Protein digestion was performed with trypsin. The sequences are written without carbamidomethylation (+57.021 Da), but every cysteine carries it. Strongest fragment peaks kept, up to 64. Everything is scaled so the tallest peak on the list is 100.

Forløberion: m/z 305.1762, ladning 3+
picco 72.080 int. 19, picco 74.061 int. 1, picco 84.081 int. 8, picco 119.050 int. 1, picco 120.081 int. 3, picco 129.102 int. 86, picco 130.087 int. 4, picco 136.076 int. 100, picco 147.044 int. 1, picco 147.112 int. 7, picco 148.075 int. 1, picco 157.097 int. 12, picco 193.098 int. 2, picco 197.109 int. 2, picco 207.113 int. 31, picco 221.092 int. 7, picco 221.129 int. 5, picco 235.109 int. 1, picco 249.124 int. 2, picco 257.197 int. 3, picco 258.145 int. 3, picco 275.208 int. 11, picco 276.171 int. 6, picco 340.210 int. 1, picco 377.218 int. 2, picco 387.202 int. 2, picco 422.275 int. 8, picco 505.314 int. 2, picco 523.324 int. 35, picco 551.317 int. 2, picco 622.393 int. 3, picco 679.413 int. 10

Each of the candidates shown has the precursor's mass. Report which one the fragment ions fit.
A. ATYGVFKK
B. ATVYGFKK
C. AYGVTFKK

The peptide is AYGVTFKK (C).

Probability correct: 99%
Interpreted peaks: 72.080 is immonium V, 74.061 is y1++, 84.081 is immonium K-NH3, 120.081 is immonium F, 129.102 is y1-H2O, 130.087 is y1-NH3, 136.076 is immonium Y, 147.112 is y1, 157.097 is int(GV), 193.098 is int(YG-CO), 207.113 is a2, 221.092 is int(YG), 221.129 is int(TF-CO), 235.109 is b2, 249.124 is int(TF), 257.197 is y2-H2O, 258.145 is int(GVT), 275.208 is y2, 276.171 is int(FK), 340.210 is y6++, 377.218 is int(TFK), 422.275 is y3, 505.314 is y4-H2O, 523.324 is y4, 622.393 is y5, 679.413 is y6